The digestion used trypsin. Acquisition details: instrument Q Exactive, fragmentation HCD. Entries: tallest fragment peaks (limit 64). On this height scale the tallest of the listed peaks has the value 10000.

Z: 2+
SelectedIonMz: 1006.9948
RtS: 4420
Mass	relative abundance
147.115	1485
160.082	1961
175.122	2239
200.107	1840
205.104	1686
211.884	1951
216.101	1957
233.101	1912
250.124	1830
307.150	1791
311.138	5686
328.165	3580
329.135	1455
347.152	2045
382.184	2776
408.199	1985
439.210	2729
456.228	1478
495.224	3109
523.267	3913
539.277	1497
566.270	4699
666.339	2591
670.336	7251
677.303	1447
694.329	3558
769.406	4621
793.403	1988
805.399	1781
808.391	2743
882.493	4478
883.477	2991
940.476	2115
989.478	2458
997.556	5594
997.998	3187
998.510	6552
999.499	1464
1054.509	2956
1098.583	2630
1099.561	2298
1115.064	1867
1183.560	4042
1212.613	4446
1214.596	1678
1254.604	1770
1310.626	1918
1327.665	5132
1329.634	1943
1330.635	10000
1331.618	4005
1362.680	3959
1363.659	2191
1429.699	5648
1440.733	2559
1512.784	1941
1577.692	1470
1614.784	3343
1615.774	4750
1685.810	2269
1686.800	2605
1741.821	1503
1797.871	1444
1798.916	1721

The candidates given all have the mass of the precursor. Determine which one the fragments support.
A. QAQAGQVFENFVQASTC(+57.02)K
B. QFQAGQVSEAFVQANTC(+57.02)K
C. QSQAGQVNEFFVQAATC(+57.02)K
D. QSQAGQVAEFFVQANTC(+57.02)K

QAQAGQVFENFVQASTC(+57.02)K, option A. Matches (b and y ions) = 14 for A, 2 for B, 3 for C and 3 for D.

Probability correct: 0.99
Identified fragments: 147.115 is y1 | 307.150 is y2 | 408.199 is y3 | 495.224 is y4 | 566.270 is y5 | 694.329 is y6 | 793.403 is y7 | 940.476 is y8 | 1054.509 is y9 | 1183.560 is y10 | 1330.635 is y11 | 1429.699 is y12 | 1614.784 is y14 | 1685.810 is y15 | 200.107 is b2 | 328.165 is b3 | 456.228 is b5 | 677.303 is y6-NH3 | 311.138 is b3-NH3 | 382.184 is b4-NH3 | 666.339 is b7-NH3 | 997.998 is prec-H2O^2+ | 1615.774 is y14 M+1 | 1686.800 is y15 M+1